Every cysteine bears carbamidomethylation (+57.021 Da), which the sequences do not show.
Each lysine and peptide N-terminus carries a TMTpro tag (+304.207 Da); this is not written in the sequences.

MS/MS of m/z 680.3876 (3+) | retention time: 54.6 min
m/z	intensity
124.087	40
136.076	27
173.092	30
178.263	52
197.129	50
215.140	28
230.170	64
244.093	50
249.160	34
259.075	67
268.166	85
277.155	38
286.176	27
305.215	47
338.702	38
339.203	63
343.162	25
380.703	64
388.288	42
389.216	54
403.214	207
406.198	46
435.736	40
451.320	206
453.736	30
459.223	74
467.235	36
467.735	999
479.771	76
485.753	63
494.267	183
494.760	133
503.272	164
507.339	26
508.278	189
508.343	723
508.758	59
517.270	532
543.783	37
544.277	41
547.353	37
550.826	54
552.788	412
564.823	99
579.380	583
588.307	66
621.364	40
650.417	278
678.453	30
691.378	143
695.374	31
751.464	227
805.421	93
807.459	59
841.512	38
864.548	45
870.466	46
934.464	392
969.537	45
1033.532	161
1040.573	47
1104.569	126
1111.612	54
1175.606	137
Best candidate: M[Oxidation]PSNSPVAALAATGK [85%]
Theoretical neutral mass: 2038.1378 Da | Precursor mass error: +1.6 ppm | Share of listed intensity explained: 30% | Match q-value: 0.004 | Organism: Mus musculus | Termini: one end was not made by the enzyme
Peaks accounted for: 451.32 -> y1 | 508.34 -> y2 | 751.46 -> y5 | 864.55 -> y6 | 934.46 -> b6 | 1033.53 -> b7 | 1104.57 -> b8 | 1175.61 -> b9 | 870.47 -> b6-64 | 969.54 -> b7-64 | 1040.57 -> b8-64 | 1111.61 -> b9-64 | 268.17 -> int(PVA) | 339.20 -> int(PVAA) | 305.22 -> tag ion

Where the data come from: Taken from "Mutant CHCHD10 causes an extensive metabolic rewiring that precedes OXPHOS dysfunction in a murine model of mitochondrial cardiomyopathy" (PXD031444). The specimen is from Mus musculus. Recorded for this sample: material: heart. Proteins were digested with trypsin. Fragmentation: HCD; instrument: Orbitrap Fusion Lumos.